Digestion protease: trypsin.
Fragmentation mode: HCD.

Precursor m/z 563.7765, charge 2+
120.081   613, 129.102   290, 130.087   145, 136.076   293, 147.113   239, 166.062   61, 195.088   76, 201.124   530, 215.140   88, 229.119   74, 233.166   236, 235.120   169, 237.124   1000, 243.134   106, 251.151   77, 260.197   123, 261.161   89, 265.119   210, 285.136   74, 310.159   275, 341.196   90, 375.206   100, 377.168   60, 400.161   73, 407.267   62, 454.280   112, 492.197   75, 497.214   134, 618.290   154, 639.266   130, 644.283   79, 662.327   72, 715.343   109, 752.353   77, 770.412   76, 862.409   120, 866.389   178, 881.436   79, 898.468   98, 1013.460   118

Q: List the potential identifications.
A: IFNLFDDDK (99%)

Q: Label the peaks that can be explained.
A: 120.081 is imm F; 129.102 is y1-H2O; 130.087 is y1-NH3; 147.113 is y1; 233.166 is a2; 261.161 is b2; 375.206 is b3; 377.168 is y3; 492.197 is y4; 639.266 is y5; 752.353 is y6; 866.389 is y7; 1013.460 is y8

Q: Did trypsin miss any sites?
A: Zero missed sites.